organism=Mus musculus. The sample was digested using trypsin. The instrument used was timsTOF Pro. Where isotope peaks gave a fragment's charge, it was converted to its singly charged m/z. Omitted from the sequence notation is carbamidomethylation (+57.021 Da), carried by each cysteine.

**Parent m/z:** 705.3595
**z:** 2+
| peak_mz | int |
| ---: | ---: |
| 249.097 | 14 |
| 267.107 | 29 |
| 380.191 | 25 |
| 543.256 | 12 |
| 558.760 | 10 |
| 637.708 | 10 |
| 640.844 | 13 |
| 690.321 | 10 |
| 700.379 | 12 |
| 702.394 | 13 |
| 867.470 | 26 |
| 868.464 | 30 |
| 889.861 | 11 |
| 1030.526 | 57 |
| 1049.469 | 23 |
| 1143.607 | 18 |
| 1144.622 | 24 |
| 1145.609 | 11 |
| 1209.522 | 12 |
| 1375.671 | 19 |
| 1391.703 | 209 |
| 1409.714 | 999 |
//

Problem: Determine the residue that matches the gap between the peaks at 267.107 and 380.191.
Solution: Subtraction gives 113.084, which matches the residue mass of leucine or isoleucine (L/I) (113.084).

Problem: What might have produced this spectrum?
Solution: EHLYFEMVTIK
Conf.: very high

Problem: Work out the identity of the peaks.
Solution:
867.470  y7
1030.526  y8
1143.607  y9
640.844  y10^2
267.107  b2
380.191  b3
543.256  b4
690.321  b5
1049.469  b8
702.394  y6-18
249.097  b2-18
1409.714  precursor

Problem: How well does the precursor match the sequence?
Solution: The theoretical m/z is 705.3603, which gives an error of -1.2 ppm.